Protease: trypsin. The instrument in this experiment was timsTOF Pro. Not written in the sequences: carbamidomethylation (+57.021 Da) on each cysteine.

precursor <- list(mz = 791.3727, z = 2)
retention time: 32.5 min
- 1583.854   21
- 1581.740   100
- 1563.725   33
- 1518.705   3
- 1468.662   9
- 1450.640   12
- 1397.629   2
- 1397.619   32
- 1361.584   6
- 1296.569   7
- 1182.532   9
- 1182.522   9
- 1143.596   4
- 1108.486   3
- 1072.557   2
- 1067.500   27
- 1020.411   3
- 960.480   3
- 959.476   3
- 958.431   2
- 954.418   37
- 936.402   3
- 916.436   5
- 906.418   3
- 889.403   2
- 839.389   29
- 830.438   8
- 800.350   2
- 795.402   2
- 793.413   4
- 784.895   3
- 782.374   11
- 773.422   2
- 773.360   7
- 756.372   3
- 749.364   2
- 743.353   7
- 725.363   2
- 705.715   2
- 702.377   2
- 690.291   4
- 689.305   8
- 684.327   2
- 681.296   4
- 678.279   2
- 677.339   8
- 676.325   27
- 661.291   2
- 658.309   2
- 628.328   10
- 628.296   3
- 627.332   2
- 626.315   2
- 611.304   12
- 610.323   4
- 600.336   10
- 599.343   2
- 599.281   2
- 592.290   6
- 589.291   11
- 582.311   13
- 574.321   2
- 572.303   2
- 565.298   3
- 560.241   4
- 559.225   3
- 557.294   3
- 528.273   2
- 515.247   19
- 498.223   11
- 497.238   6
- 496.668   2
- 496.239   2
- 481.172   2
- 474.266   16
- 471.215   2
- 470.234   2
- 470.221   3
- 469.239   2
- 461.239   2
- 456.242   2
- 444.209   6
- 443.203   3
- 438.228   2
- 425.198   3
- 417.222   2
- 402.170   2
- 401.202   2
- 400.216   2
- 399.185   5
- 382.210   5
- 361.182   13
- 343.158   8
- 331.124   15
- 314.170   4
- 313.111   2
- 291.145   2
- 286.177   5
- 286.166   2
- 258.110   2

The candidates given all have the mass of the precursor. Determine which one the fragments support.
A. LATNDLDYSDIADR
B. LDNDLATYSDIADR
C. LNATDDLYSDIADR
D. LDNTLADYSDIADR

LATNDLDYSDIADR, labeled A. Tally of matched b and y ions: 18 for A, 10 for B, 13 for C and 14 for D.

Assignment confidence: 99%
Peaks accounted for:
ion	m/z
y3	361.18
y4	474.27
y5	589.29
y6	676.33
y7	839.39
y8	954.42
y9	1067.50
y10	1182.53
y11	1296.57
y12	1397.62
y13	1468.66
b3	286.18
b4	400.22
b5	515.25
b6	628.33
b7	743.35
b8	906.42
b10	1108.49
y6-H2O	658.31
y8-H2O	936.40
y13-H2O	1450.64
b4-H2O	382.21
b5-H2O	497.24
b5-NH3	498.22
b6-H2O	610.32
b6-NH3	611.30
b8-NH3	889.40
a6	600.34
precursor-H2O++	782.37
precursor	1581.74
int TND	331.12
int NDL	343.16
int TNDL	444.21